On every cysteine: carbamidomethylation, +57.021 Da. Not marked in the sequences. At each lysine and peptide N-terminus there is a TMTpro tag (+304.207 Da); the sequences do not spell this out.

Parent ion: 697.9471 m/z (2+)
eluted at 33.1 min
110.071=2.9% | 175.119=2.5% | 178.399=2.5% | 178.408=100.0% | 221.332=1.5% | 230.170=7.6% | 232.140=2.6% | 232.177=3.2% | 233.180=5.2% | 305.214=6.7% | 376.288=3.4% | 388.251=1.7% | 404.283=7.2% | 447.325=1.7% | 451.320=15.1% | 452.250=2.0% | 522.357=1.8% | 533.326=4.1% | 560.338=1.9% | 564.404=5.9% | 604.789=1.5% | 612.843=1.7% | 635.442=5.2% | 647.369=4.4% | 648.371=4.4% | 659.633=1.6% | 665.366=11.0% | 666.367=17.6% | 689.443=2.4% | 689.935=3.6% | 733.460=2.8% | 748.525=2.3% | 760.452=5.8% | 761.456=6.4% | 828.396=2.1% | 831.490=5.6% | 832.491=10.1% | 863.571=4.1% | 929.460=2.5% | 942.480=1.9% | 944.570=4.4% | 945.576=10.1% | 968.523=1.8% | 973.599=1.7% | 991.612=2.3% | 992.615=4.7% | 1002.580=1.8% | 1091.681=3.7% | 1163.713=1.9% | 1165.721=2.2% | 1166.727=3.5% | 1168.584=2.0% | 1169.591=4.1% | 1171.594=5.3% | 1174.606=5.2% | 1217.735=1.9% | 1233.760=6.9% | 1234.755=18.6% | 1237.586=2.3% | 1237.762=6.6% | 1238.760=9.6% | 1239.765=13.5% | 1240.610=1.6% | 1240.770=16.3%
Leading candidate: VENLALK
Probability correct: 0.98
Modifications: only the fixed ones
Formula: C51[13C]14H113N11[15N]4O17
Mass error: +0.5 ppm
Backbone bonds with an ion: 6 of 6
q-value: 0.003
Neutral mass: 1393.880 Da
Residues whose order the peaks leave open: none
Peak annotations:
* 451.320 = y(1)
* 564.404 = y(2)
* 635.442 = y(3)
* 748.525 = y(4)
* 991.612 = y(6)
* 404.283 = b(1)
* 533.326 = b(2)
* 647.369 = b(3)
* 760.452 = b(4)
* 831.490 = b(5)
* 944.570 = b(6)
* 973.599 = y(6)-H2O
* 376.288 = a(1)
* 305.214 = tag ion

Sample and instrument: The specimen is from Homo sapiens. The proteins underwent trypsin digestion. The instrument was Orbitrap Fusion Lumos, and the fragmentation method was HCD.